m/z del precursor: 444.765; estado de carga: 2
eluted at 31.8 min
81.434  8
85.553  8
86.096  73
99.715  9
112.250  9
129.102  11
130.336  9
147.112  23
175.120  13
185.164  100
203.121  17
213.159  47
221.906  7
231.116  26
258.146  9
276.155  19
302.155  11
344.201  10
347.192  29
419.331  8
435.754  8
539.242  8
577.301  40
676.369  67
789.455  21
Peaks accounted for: 147.112: y1, 276.155: y2, 347.192: y3, 577.301: y5, 676.369: y6, 789.455: y7, 213.159: b2, 129.102: y1-H2O, 258.146: y2-H2O, 185.164: a2, 203.121: internal VM-CO, 231.116: internal VM, 302.155: internal MVA, 344.201: internal LVM, 86.096: imm. L/I
Likeliest peptide: VLVMVAEK [99%]
Elemental formula: C40H73N9O11S
Theoretical neutral mass: 887.5150 Da
Explained intensity: 85%
Cleavages seen: 6 of 7
Observed mass: 887.515 Da

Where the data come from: The sample was prepared from Arabidopsis thaliana. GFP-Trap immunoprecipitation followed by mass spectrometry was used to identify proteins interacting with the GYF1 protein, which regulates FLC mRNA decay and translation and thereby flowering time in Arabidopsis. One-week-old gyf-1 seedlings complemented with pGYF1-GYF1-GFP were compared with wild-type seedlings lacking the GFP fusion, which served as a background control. Sample conditions: material: seedlings; time: 1 week old; genotype: wild type; treatment: GFP-Trap pull-down; extract: GFP-Trap immunoprecipitate, on-bead digest. The digest was prepared with trypsin. Data were collected with HCD fragmentation on Orbitrap Eclipse.